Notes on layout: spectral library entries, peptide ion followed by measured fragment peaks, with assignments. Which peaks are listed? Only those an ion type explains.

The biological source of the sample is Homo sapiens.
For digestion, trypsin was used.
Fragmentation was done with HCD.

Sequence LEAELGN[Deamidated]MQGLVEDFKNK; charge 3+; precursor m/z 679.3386
101.07 <0.11> [Imm-Q]
102.06 <0.23> [Imm-E]
104.05 <0.15> [Imm-M]
120.08 <0.20> [Imm-F]
129.10 <0.24> [y1-H2O]
130.09 <0.04> [y1-NH3]
147.11 <0.15> [y1]
173.09 <0.15> [int(EA-CO)]
183.08 <0.04> [int(EA-H2O)]
201.09 <0.35> [int(EA)]
201.12 <0.04> [int(VE-CO)]
215.14 <1.00> [a2]
229.12 <0.04> [int(VE)]
243.13 <1.00> [b2]
261.16 <0.18> [y2]
304.10 <0.04> [int(GN[Deamidated]M)]
314.17 <0.29> [b3]
330.13 <0.08> [int(EAE)]
371.19 <0.04> [int(AELG)]
389.25 <0.05> [y3]
391.20 <0.04> [int(DFK)]
415.22 <0.05> [a4]
417.18 <0.05> [int(LGN[Deamidated]M)]
443.21 <0.15> [b4]
536.32 <0.17> [y4]
651.35 <0.05> [y5]
654.83 <0.08> [y11^2+]
712.35 <0.05> [y12^2+]
740.86 <0.24> [y13^2+]
762.38 <0.07> [y6-H2O]
780.39 <0.26> [y6]
797.40 <0.25> [y14^2+]
862.43 <0.04> [y7-NH3]
879.46 <0.27> [y7]
897.44 <0.14> [y16^2+]
992.53 <0.04> [y8]
1049.56 <0.31> [y9]
1160.60 <0.11> [y10-NH3]
1177.61 <0.09> [y10]
1423.69 <0.04> [y12]
Chance of being right: 0.99